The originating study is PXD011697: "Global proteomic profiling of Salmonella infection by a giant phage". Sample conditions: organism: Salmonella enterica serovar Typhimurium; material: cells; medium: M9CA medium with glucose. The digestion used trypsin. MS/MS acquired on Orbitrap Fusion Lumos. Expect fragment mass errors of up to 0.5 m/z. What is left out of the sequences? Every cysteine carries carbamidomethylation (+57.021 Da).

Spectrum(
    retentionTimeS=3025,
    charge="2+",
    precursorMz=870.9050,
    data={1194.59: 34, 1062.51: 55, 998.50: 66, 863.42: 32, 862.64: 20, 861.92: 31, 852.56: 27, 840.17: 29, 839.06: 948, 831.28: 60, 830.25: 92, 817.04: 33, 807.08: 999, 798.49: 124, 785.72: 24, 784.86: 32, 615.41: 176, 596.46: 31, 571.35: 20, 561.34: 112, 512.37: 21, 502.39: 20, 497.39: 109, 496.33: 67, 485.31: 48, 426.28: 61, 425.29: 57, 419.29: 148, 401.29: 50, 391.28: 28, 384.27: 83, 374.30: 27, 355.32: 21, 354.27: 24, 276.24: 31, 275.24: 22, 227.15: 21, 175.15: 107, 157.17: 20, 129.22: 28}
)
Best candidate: RFDAVM(ox)AGM(ox)DITPER
Certainty: probable
Modifications: oxidation on M6 and oxidation on M9 | Mass error: -0.9 ppm | Intensity explained: 24% | Backbone bonds with an ion: 4 of 14 | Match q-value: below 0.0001 | Observed mass: 1739.795 Da | Order not fixed by the main ion series: R1-D3, A4-D10, T12-E14
Assigned peaks: 129.22: a1 | 157.17: y1-H2O | 175.15: y1 | 276.24: a2 | 384.27: y3-NH3 | 391.28: a3 | 419.29: b3 | 485.31: y4-NH3 | 497.39: b9-H2O^2+ | 502.39: y4 | 561.34: a5 | 571.35: b5-H2O | 615.41: y5 | 861.92: prec-H2O^2+